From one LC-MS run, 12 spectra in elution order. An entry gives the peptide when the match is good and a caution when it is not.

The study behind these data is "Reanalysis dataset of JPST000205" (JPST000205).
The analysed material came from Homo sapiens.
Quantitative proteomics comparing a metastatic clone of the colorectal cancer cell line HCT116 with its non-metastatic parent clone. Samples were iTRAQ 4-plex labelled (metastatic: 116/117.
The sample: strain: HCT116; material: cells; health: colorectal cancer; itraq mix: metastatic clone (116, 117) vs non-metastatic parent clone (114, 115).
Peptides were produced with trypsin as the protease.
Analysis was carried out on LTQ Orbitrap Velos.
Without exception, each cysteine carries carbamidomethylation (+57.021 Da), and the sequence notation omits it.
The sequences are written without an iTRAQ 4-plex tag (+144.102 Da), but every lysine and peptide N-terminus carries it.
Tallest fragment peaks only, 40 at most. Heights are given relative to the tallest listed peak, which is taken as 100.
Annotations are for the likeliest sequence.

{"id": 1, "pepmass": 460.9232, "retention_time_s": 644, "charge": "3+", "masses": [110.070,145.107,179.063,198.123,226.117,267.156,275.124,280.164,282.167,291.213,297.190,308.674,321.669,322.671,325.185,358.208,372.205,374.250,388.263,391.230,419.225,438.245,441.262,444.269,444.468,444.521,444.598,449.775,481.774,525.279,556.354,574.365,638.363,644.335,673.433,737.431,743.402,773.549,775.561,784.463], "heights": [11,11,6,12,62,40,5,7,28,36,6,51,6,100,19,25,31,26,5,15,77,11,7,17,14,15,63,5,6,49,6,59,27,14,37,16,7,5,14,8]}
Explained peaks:
- y1 +K, 291.213
- y2 +M(ox), 438.245
- y3 +S, 525.279
- y4 +L, 638.363
- y5 +V, 737.431
- y7 2+ +PQ, 481.774
- b1 +H, 282.167
- b2 +H, 419.225
- b4 +PQ, 644.335
- b4 2+, 322.671
- b5 +V, 743.402
- b5 2+, 372.205
- y2-CH4SO, 374.250
- y4-CH4SO, 574.365
- y5-CH4SO, 673.433
- y7-CH4SO 2+, 449.775
- a2, 391.230
- PQ-CO internal, 198.123
- PQ internal, 226.117
- PQV internal, 325.185
- Imm-H, 110.070
- whole tag, 145.107
Call: HHPQVLSM(ox)K
Confidence: 0.99
Runners-up: none
Monoisotopic mass: 1379.7587 Da; Precursor error: -7.9 ppm; Taxon: Homo sapiens

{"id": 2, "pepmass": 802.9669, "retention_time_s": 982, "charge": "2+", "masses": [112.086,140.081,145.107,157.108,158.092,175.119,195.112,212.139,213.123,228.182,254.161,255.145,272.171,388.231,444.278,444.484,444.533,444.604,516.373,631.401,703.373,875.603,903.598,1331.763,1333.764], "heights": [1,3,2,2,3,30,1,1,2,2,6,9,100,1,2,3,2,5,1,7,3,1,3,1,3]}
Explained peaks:
- y1 +R, 175.119
- y2 +P, 272.171
- b2 +VK, 516.373
- b3 +D, 631.401
- b4 +K, 903.598
- b8, 1333.764
- y1-H2O, 157.108
- y1-NH3, 158.092
- y2-H2O, 254.161
- y2-NH3, 255.145
- a4, 875.603
- KD internal, 388.231
- Imm-R-NH3, 112.086
- whole tag, 145.107
Call: VKDKVESDPR
Confidence: 0.99
Runners-up: none
Monoisotopic mass: 1603.9259 Da; Precursor error: -4.1 ppm; Taxon: Homo sapiens

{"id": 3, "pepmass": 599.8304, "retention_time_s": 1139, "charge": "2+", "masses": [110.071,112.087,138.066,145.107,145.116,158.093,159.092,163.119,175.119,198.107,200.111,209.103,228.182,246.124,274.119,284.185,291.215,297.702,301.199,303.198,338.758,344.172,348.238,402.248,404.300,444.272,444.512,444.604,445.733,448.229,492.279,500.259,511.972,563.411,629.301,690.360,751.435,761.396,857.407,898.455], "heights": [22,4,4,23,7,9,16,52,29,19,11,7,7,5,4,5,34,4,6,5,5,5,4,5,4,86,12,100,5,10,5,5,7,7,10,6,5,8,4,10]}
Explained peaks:
- y1 +R, 175.119
- y3 +SW, 448.229
- y5 +LE, 690.360
- y6 +A, 761.396
- y7 +H, 898.455
- b5, 751.435
- y1-NH3, 158.093
- y2-NH3, 344.172
- b3-NH3, 492.279
- Imm-H, 110.071
- Imm-R-NH3, 112.087
- Imm-W, 159.092
- whole tag, 145.107
Call: RHALESWR
Confidence: 0.99
Runners-up: none
Monoisotopic mass: 1197.6489 Da; Precursor error: -2.2 ppm; Taxon: Homo sapiens

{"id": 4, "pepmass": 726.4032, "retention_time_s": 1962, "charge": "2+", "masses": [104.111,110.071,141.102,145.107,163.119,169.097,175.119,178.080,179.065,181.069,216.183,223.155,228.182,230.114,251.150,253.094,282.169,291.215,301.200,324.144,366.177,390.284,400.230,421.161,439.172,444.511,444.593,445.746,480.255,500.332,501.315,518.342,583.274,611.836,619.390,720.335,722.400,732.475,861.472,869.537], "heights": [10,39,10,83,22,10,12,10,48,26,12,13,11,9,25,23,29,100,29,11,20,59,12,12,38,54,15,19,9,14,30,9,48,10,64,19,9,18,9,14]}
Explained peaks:
- y1 +K, 291.215
- y2 +V, 390.284
- y3 +Q, 518.342
- y4 +T, 619.390
- y5 +L, 732.475
- y6 +H, 869.537
- b1 +H, 282.169
- b3 +WD, 583.274
- b4 +H, 720.335
- y3-H2O, 500.332
- y3-NH3, 501.315
- HL-CO internal, 223.155
- TQ internal, 230.114
- HL internal, 251.150
- DH internal, 253.094
- DHL internal, 366.177
- WDH internal, 439.172
- HLTQ internal, 480.255
- Imm-H, 110.071
- whole tag, 145.107
Call: HWDHLTQVK
Confidence: 0.99
Runners-up: none
Monoisotopic mass: 1450.7925 Da; Precursor error: -0.4 ppm; Taxon: Homo sapiens

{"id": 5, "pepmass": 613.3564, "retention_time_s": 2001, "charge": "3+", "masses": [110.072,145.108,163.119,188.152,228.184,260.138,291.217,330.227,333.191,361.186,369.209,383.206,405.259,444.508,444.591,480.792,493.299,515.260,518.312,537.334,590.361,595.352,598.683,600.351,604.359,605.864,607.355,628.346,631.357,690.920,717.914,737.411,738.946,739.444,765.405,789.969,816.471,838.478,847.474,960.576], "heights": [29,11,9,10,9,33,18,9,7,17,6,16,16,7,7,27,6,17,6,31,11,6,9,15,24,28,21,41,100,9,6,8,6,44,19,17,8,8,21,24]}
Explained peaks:
- y1 +K, 291.217
- y2 +N, 405.259
- y4 +PE, 631.357
- y6 +GK, 960.576
- y6 2+, 480.792
- y7 2+ +I, 537.334
- y8 2+ +H, 605.864
- y10 2+ +GL, 690.920
- y11 2+ +P, 739.444
- y11 3+, 493.299
- y12 2+ +T, 789.969
- b1 +D, 260.138
- b2 +T, 361.186
- b4 +PG, 515.260
- b5 +L, 628.346
- b6 +H, 765.405
- b6 2+, 383.206
- b9 2+ +IGK, 604.359
- b9-H2O 2+, 595.352
- a2, 333.191
- a5, 600.351
- a6, 737.411
- precursor-H2O 3+, 607.355
- GK internal, 330.227
- TPGL internal, 369.209
- PGLHI internal, 518.312
- Imm-H, 110.072
- whole tag, 145.108
Call: DTPGLHIGKPENK
Confidence: 0.99
Runners-up: none
Monoisotopic mass: 1837.0423 Da; Precursor error: +2.7 ppm; Taxon: Homo sapiens

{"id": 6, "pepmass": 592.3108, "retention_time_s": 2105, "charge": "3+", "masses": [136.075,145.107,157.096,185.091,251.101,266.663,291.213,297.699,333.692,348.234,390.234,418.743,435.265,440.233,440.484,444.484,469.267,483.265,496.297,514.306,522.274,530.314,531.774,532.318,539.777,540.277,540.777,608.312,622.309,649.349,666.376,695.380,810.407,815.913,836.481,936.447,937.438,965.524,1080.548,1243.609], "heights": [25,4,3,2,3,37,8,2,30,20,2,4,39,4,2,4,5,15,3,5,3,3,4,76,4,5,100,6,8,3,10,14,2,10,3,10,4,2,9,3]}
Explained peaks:
- y1 +K, 291.213
- y2 +G, 348.234
- y3 +S, 435.265
- y4 +P, 532.318
- y4 2+, 266.663
- y5 +Y, 695.380
- y6 +D, 810.407
- b4, 666.376
- b4 2+, 333.692
- b5 2+ +L, 390.234
- b6 +G, 836.481
- b6 2+, 418.743
- b7 +E, 965.524
- b7 2+, 483.265
- b8 +D, 1080.548
- b8 2+, 540.777
- b9 +Y, 1243.609
- b9 2+, 622.309
- y4-H2O, 514.306
- b4-NH3, 649.349
- b8-H2O 2+, 531.774
- PS-CO internal, 157.096
- PS internal, 185.091
- Imm-Y, 136.075
- whole tag, 145.107
Call: HRLDLGEDYPSGK
Confidence: 0.99
Runners-up: none
Monoisotopic mass: 1773.9253 Da; Precursor error: -8.3 ppm; Taxon: Homo sapiens

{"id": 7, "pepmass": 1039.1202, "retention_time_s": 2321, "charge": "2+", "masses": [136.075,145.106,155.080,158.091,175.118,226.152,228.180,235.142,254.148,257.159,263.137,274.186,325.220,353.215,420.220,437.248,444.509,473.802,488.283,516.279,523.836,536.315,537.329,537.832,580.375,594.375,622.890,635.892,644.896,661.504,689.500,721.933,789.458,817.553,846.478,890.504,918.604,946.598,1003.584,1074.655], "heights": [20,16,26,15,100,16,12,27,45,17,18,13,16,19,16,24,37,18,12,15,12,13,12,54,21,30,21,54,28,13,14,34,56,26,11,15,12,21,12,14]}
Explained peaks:
- y1 +R, 175.118
- y2 +V, 274.186
- y3 +Y, 437.248
- y4 +V, 536.315
- y7 +PGV, 789.458
- y8 +T, 890.504
- y9 +L, 1003.584
- b2 +KK, 689.500
- b3 +Q, 817.553
- b4 +E, 946.598
- b5 +Q, 1074.655
- b7 2+ +LT, 644.896
- b9 2+ +PG, 721.933
- y1-NH3, 158.091
- y2-NH3, 257.159
- y3-NH3, 420.220
- b7-H2O 2+, 635.892
- a2, 661.504
- a4, 918.604
- PG internal, 155.080
- VY-CO internal, 235.142
- PGV internal, 254.148
- VY internal, 263.137
- PGVV internal, 353.215
- PGVVY internal, 516.279
- Imm-Y, 136.075
- whole tag, 145.106
Call: KKQEQLTPGVVYVR
Confidence: 0.99
Runners-up: none
Monoisotopic mass: 2076.2421 Da; Precursor error: -7.8 ppm; Taxon: Homo sapiens

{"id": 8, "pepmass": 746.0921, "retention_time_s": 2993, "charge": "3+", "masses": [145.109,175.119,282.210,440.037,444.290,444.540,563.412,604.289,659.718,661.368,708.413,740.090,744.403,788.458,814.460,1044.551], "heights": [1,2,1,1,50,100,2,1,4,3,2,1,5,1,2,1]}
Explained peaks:
- y1 +R, 175.119
- y5, 661.368
- y12 2+, 708.413
- y16 3+, 659.718
- b12 2+, 788.458
- precursor-H2O 3+, 740.090
- whole tag, 145.109
Call: DKSTTPGGTGIKPFLER
Confidence: 0.60
Runners-up: something else, probability 0.40

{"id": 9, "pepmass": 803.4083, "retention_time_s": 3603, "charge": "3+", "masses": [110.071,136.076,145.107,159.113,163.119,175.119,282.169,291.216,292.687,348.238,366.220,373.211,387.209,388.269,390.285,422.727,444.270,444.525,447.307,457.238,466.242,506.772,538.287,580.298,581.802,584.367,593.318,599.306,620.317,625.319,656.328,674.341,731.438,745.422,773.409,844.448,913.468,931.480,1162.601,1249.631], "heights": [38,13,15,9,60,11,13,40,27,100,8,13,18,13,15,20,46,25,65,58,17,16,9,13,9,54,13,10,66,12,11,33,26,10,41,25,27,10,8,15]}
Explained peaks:
- y1 +K, 291.216
- y2 +G, 348.238
- y3 +V, 447.307
- y4 +H, 584.367
- y4 2+, 292.687
- y5 +F, 731.438
- y5 2+, 366.220
- y9 2+, 538.287
- y10 +S, 1162.601
- y10 2+, 581.802
- y11 +S, 1249.631
- y11 2+, 625.319
- b1 +H, 282.169
- b5, 674.341
- b6 +V, 773.409
- b6 2+, 387.209
- b7 +A, 844.448
- b7 2+, 422.727
- b8 +S, 931.480
- b8 2+, 466.242
- b10 2+ +VE, 580.298
- b4-H2O, 599.306
- b5-H2O, 656.328
- b8-H2O, 913.468
- b8-H2O 2+, 457.238
- b9-H2O 2+, 506.772
- a6, 745.422
- Imm-H, 110.071
- whole tag, 145.107
Call: HTFSGVASVESSSGEAFHVGK
Confidence: 0.95
Runners-up: none
Monoisotopic mass: 2407.2012 Da; Precursor error: +0.8 ppm; Taxon: Bos taurus

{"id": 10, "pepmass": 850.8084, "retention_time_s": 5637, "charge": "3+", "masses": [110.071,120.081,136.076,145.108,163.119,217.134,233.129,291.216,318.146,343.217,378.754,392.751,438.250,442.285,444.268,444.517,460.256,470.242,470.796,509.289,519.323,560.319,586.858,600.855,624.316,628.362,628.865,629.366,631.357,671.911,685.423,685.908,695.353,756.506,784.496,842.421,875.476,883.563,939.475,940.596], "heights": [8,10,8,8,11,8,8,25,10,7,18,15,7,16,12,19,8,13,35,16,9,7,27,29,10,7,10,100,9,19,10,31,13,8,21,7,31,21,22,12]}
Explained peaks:
- y1 +K, 291.216
- y2 +M(ox), 438.250
- y3 +A, 509.289
- y4 +D, 624.316
- y5 +A, 695.353
- y6 +F, 842.421
- y7 +P, 939.475
- y7 2+, 470.242
- b4, 685.423
- b4 2+, 343.217
- b5 +V, 784.496
- b5 2+, 392.751
- b6 +V, 883.563
- b6 2+, 442.285
- b7 2+ +G, 470.796
- b8 2+ +P, 519.323
- b9 2+ +Y, 600.855
- b10 2+ +G, 629.366
- b11 2+ +L, 685.908
- y4-CH4SO, 560.319
- y5-CH4SO, 631.357
- y7-CH4SO, 875.476
- a5, 756.506
- GPY internal, 318.146
- Imm-F, 120.081
- Imm-Y, 136.076
- whole tag, 145.108
Call: KGPNVVGPYGLLQPFADAM(ox)K
Confidence: 0.99
Runners-up: none
Monoisotopic mass: 2549.4041 Da; Precursor error: -0.3 ppm; Taxon: Homo sapiens

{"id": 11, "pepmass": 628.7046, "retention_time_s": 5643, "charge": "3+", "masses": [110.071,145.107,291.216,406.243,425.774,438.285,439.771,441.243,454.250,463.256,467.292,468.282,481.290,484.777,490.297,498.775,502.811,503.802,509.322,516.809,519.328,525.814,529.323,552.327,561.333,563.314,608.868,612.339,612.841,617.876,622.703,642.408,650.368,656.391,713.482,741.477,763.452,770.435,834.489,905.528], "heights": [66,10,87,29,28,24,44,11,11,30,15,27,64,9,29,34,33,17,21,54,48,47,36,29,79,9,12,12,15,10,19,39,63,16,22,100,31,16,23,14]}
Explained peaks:
- y1 +K, 291.216
- y2 +D, 406.243
- y3 +L, 519.328
- y4 +M, 650.368
- y5 +L, 763.452
- y6 +A, 834.489
- y7 +A, 905.528
- b3 +RLD, 529.323
- b4 +L, 642.408
- b5 +V, 741.477
- b6 2+ +H, 439.771
- b7 2+ +T, 490.297
- b8 2+ +A, 525.814
- b9 2+ +A, 561.333
- b10 2+ +L, 617.876
- y9-H2O 2+, 563.314
- b7-H2O 2+, 481.290
- b8-H2O 2+, 516.809
- b9-H2O 2+, 552.327
- b10-H2O 2+, 608.868
- a5, 713.482
- precursor-H2O 3+, 622.703
- Imm-H, 110.071
- whole tag, 145.107
Call: RLDLVHTAALMLDK
Confidence: 0.99
Runners-up: none
Monoisotopic mass: 1883.0906 Da; Precursor error: +0.7 ppm; Taxon: Homo sapiens

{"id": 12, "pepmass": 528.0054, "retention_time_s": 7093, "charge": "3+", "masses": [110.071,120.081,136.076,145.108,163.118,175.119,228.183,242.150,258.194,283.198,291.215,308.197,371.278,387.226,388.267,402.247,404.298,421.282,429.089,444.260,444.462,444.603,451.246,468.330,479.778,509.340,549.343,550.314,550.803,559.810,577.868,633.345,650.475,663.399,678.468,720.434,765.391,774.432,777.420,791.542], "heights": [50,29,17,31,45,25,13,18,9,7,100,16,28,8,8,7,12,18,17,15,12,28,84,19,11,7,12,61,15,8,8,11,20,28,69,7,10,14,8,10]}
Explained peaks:
- y1 +K, 291.215
- y2 +C, 451.246
- y3 +V, 550.314
- y4 +I, 663.399
- b1 +L, 258.194
- b2 +L, 371.278
- b3 +P, 468.330
- b5 +PL, 678.468
- y5-NH3, 774.432
- y6-NH3 2+, 444.260
- a5, 650.475
- LQ internal, 242.150
- LPP internal, 308.197
- LPPL internal, 421.282
- PPLLQ internal, 549.343
- whole tag, 145.108
Call: LLPPLLQIVCK
Confidence: 0.99
Runners-up: none
Monoisotopic mass: 1580.9931 Da; Precursor error: +0.8 ppm; Taxon: Homo sapiens